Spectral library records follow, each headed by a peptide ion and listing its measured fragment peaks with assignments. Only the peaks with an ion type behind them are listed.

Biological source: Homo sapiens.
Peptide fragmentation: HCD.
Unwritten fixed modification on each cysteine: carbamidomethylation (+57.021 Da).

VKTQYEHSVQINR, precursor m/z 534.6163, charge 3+
110.071 11 Imm-H
136.075 4 Imm-Y
175.119 10 y1
228.171 11 b2
230.113 24 internal TQ
289.160 8 y2
393.176 8 internal TQY
402.244 8 y3
427.235 10 y7++
501.593 11 y12+++
530.304 29 y4
573.291 10 y9++
628.315 10 y10-H2O++
628.808 25 y10-NH3++
629.374 25 y5
678.835 27 y11-H2O++
687.841 100 y11++
716.403 66 y6
751.889 11 y12++
853.459 29 y7
982.506 21 y8
P(correct): 0.99

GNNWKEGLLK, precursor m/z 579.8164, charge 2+
129.102 72 y1-H2O
130.086 65 y1-NH3
147.113 94 y1
155.045 20 b2-NH3
159.092 46 Imm-W
172.072 56 b2
242.186 12 y2-H2O
260.196 52 y2
269.087 20 b3-NH3
286.115 36 b3
300.155 18 internal EGL
428.251 13 internal KEGL
430.302 53 y4
437.264 12 y7++
444.195 16 a4
455.169 13 b4-NH3
472.194 17 b4
485.769 14 y8-NH3++
494.284 49 y8++
541.333 41 y5-H2O
551.304 16 y9++
559.345 79 y5
571.304 50 prec-NH3++
687.440 100 y6
729.335 12 b6
786.349 15 b7
873.519 70 y7
882.407 14 b8-NH3
899.430 30 b8
987.557 24 y8
1012.525 19 b9
P(correct): 0.99

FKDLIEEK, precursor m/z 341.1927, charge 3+
120.082 49 Imm-F
129.103 60 y1-H2O
130.087 31 y1-NH3
147.114 41 y1
201.125 9 internal DL-CO
229.119 4 internal DL
258.145 28 y2-H2O
276.157 14 y2
357.218 4 internal KDL
373.188 4 b3-H2O
387.189 100 y3-H2O
391.198 28 b3
405.201 21 y3
476.290 10 a4
504.285 30 b4
518.286 4 y4
P(correct): 0.90

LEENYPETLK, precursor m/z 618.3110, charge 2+
129.102 8 y1-H2O
130.086 4 y1-NH3
136.076 18 Imm-Y
147.113 9 y1
215.139 76 a2
227.103 3 internal PE
243.133 47 b2
260.196 5 y2
310.141 6 internal PET-H2O
328.150 5 internal PET
361.244 8 y3
587.339 100 y5
750.401 32 y6
864.444 23 y7
975.471 23 y8-H2O
993.490 77 y8
1122.534 16 y9
P(correct): 0.99